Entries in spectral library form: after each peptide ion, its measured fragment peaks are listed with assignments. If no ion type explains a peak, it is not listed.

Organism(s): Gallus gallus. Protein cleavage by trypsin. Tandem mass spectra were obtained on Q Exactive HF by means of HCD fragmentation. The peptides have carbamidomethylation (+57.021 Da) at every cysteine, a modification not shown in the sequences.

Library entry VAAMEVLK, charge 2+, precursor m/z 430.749
129.102 86 y1-H2O
130.086 28 y1-NH3
143.118 100 a2
147.113 55 y1
171.113 57 b2
242.151 8 b3
242.187 6 y2-H2O
260.197 26 y2
332.127 21 int(AME)
359.264 9 y3
360.161 7 int(MEV)
488.306 7 y4
502.234 8 b5
619.345 13 y5
690.387 32 y6
761.421 30 y7
Confidence: almost certain